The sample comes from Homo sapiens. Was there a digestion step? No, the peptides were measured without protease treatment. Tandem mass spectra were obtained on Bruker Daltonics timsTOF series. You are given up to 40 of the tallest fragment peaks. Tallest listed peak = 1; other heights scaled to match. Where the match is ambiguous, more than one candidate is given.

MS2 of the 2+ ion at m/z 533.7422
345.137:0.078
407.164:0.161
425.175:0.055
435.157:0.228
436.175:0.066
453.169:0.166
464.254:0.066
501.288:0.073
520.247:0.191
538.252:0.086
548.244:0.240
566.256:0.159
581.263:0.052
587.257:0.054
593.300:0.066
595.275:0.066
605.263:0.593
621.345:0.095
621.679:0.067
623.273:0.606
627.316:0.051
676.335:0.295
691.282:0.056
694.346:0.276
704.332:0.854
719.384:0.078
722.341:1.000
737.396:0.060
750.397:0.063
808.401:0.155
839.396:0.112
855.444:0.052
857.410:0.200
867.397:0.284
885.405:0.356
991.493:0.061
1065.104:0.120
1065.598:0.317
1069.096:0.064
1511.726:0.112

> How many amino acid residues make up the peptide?
9 amino acid residues.

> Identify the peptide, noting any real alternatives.
  EEGHIGVYY - near certain, 99%

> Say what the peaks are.
345.137	y_2
425.175	a_4
435.157	b_4-H2O
453.169	b_4
538.252	a_5
548.244	b_5-H2O
566.256	b_5
595.275	a_6
605.263	b_6-H2O
623.273	b_6
694.346	a_7
704.332	b_7-H2O
722.341	b_7
808.401	y_7
857.410	a_8
867.397	b_8-H2O
885.405	b_8

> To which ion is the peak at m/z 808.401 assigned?
Identity of m/z 808.401: y_7 - the last 7 residues (GHIGVYY), charge 1+.

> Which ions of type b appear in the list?
b4, b5, b6, b7 and b8.

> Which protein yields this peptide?
Erlin-2 (ERLIN2, O94905), residues 27 to 35.

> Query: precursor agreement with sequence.
By calculation the m/z is 533.7456, which means an error of -6.4 ppm.